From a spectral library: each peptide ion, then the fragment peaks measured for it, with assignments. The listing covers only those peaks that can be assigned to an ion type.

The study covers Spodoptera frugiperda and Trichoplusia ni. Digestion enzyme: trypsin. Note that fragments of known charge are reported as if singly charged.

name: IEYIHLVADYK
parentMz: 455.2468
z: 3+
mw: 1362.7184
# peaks
m/z 110.07, Int. 0.68 Imm-H
m/z 129.10, Int. 0.56 y1-H2O
m/z 130.09, Int. 0.35 y1-NH3
m/z 136.08, Int. 0.67 Imm-Y
m/z 147.11, Int. 0.55 y1
m/z 185.17, Int. 0.07 internal-LV-CO
m/z 213.16, Int. 0.05 internal-LV
m/z 215.14, Int. 0.42 a2
m/z 223.16, Int. 0.16 internal-IH-CO
m/z 243.13, Int. 0.15 b2
m/z 251.15, Int. 0.43 internal-IH
m/z 265.12, Int. 0.31 internal-EY-CO
m/z 286.14, Int. 0.10 internal-VAD
m/z 292.16, Int. 0.11 y2-H2O
m/z 293.11, Int. 0.16 internal-EY
m/z 310.18, Int. 1.00 y2
m/z 350.22, Int. 0.10 internal-HLV
m/z 364.23, Int. 0.09 internal-IHL
m/z 399.22, Int. 0.05 internal-LVAD
m/z 406.19, Int. 0.05 b3
m/z 414.21, Int. 0.26 internal-YIH
m/z 425.20, Int. 0.07 y3
m/z 496.24, Int. 0.21 y4
m/z 527.30, Int. 0.07 internal-YIHL
m/z 543.26, Int. 0.14 internal-EYIH
m/z 595.31, Int. 0.22 y5
m/z 628.35, Int. 0.05 a5
m/z 638.33, Int. 0.09 b5-H2O
m/z 656.34, Int. 0.15 b5
m/z 708.39, Int. 0.25 y6
m/z 845.45, Int. 0.41 y7
m/z 958.54, Int. 0.06 y8
P(correct): 99%

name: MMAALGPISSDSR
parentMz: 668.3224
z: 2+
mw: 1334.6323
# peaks
m/z 175.12, Int. 0.42 y1
m/z 235.09, Int. 0.38 a2
m/z 262.15, Int. 0.69 y2
m/z 263.09, Int. 0.50 b2
m/z 274.12, Int. 0.25 internal-MAA
m/z 334.12, Int. 0.59 b3
m/z 405.16, Int. 0.12 b4
m/z 551.24, Int. 0.11 y5
m/z 654.31, Int. 0.21 b7-H2O
m/z 761.38, Int. 0.49 y7
m/z 818.40, Int. 1.00 y8
m/z 931.49, Int. 0.39 y9
m/z 1002.52, Int. 0.19 y10
m/z 1073.56, Int. 0.33 y11
P(correct): 99%

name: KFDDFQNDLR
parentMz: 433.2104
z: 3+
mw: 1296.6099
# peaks
m/z 120.08, Int. 1.00 Imm-F
m/z 158.09, Int. 0.05 y1-NH3
m/z 175.12, Int. 0.32 y1
m/z 271.18, Int. 0.06 y2-NH3
m/z 288.20, Int. 0.59 y2
m/z 378.13, Int. 0.04 internal-FDD
m/z 391.20, Int. 0.08 b3
m/z 403.23, Int. 0.07 y3
m/z 500.24, Int. 0.04 y4-NH3
m/z 506.22, Int. 0.24 b4
m/z 517.27, Int. 0.17 y4
m/z 628.30, Int. 0.13 y5-NH3
m/z 653.30, Int. 0.03 b5
P(correct): 99%

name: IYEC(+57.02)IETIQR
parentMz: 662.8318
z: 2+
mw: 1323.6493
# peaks
m/z 133.04, Int. 0.08 Imm-C(cam)
m/z 136.08, Int. 1.00 Imm-Y
m/z 175.12, Int. 0.24 y1
m/z 249.16, Int. 0.79 a2
m/z 265.12, Int. 0.14 internal-YE-CO
m/z 272.07, Int. 0.08 internal-EC(+57.02)-H2O
m/z 277.15, Int. 0.30 b2
m/z 286.15, Int. 0.09 y2-NH3
m/z 290.08, Int. 0.08 internal-EC(+57.02)
m/z 293.11, Int. 0.12 internal-YE
m/z 303.18, Int. 0.11 y2
m/z 385.15, Int. 0.04 internal-EC(+57.02)I-H2O
m/z 403.16, Int. 0.04 internal-EC(+57.02)I
m/z 406.20, Int. 0.06 b3
m/z 416.26, Int. 0.07 y3
m/z 453.14, Int. 0.07 internal-YEC(+57.02)
m/z 517.31, Int. 0.26 y4
m/z 628.34, Int. 0.07 y5-H2O
m/z 646.35, Int. 0.41 y5
m/z 759.44, Int. 0.27 y6
m/z 919.47, Int. 0.43 y7
m/z 1030.50, Int. 0.11 y8-H2O
m/z 1048.51, Int. 0.56 y8
m/z 1211.57, Int. 0.17 y9
P(correct): 99%

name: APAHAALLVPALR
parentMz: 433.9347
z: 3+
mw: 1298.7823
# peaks
m/z 110.07, Int. 0.07 Imm-H
m/z 112.09, Int. 0.01 Imm-R-NH3
m/z 141.10, Int. 0.06 a2
m/z 157.13, Int. 0.02 internal-AL-CO
m/z 158.09, Int. 0.04 y1-NH3
m/z 169.10, Int. 0.12 b2
m/z 175.12, Int. 0.22 y1
m/z 185.13, Int. 0.02 internal-AL
m/z 197.13, Int. 0.02 internal-VP
m/z 209.10, Int. 0.04 internal-AH
m/z 228.65, Int. 0.30 y4 2+
m/z 271.18, Int. 0.06 y2-NH3
m/z 280.14, Int. 0.03 internal-AHA
m/z 282.18, Int. 0.05 internal-PAL
m/z 288.20, Int. 0.06 y2
m/z 306.16, Int. 0.04 internal-PAH
m/z 342.21, Int. 0.03 y3-NH3
m/z 349.20, Int. 0.03 a4
m/z 351.18, Int. 0.01 internal-AHAA
m/z 359.24, Int. 0.19 y3
m/z 377.19, Int. 0.08 b4
m/z 393.22, Int. 0.03 internal-HAAL
m/z 420.24, Int. 0.04 a5
m/z 438.28, Int. 0.01 y4-H2O
m/z 439.27, Int. 0.09 y4-NH3
m/z 448.23, Int. 0.15 b5
m/z 456.29, Int. 1.00 y4
m/z 491.27, Int. 0.04 a6
m/z 519.27, Int. 0.14 b6
m/z 555.36, Int. 0.08 y5
m/z 561.31, Int. 0.15 internal-PAHAAL
m/z 604.36, Int. 0.11 a7
m/z 614.34, Int. 0.01 b7-H2O
m/z 632.35, Int. 0.29 b7
m/z 668.45, Int. 0.02 y6
m/z 717.44, Int. 0.04 a8
m/z 745.44, Int. 0.17 b8
P(correct): 98%

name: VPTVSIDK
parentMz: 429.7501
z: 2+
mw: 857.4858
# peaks
m/z 129.10, Int. 0.21 y1-H2O
m/z 130.09, Int. 0.21 y1-NH3
m/z 147.11, Int. 0.28 y1
m/z 169.13, Int. 0.16 a2
m/z 171.11, Int. 0.22 internal-PT-CO
m/z 173.13, Int. 0.14 internal-TV-CO
m/z 181.10, Int. 0.11 internal-PT-H2O
m/z 183.11, Int. 0.05 internal-TV-H2O
m/z 197.13, Int. 0.11 b2
m/z 199.11, Int. 0.20 internal-PT
m/z 201.12, Int. 0.12 internal-TV
m/z 244.13, Int. 0.05 y2-H2O
m/z 262.14, Int. 0.35 y2
m/z 270.15, Int. 0.07 internal-TVS-H2O
m/z 280.17, Int. 0.15 b3-H2O
m/z 288.16, Int. 0.07 internal-TVS
m/z 298.18, Int. 0.08 b3
m/z 316.15, Int. 0.07 internal-SID
m/z 375.22, Int. 0.11 y3
m/z 385.21, Int. 0.11 internal-PTVS
m/z 415.22, Int. 0.04 internal-VSID
m/z 462.26, Int. 0.39 y4
m/z 561.32, Int. 0.36 y5
m/z 613.32, Int. 0.06 internal-PTVSID
m/z 644.36, Int. 0.04 y6-H2O
m/z 662.37, Int. 0.64 y6
m/z 759.42, Int. 1.00 y7
P(correct): 99%